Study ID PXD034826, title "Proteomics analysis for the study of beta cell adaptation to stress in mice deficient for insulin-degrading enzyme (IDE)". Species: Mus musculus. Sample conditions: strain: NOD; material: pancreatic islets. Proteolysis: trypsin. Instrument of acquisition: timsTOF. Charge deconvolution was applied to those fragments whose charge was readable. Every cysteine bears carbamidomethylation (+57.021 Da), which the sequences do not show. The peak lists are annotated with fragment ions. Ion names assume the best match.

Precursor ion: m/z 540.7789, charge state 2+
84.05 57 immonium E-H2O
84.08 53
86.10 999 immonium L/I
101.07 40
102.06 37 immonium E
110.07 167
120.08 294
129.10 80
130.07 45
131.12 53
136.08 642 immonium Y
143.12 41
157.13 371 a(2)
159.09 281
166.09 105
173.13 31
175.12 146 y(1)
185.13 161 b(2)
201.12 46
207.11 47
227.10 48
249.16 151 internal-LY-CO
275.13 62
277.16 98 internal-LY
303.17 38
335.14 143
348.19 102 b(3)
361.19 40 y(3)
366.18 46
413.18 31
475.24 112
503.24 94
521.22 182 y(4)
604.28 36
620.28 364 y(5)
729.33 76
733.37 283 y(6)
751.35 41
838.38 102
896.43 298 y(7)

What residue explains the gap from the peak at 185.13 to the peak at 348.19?
The gap comes to 163.06. The residue that fits is tyrosine (Y), residue mass 163.06.

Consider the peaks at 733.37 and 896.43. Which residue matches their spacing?
Peak-to-peak difference 163.06; matches tyrosine (Y), residue mass 163.06.

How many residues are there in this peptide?
Length: 9 residues.

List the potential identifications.
ALYLVCGER
Chance of being right: 99%

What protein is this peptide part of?
Insulin-1 (Ins1, P01325), residues 38 to 46; the same sequence is also encoded elsewhere (other genes: 1).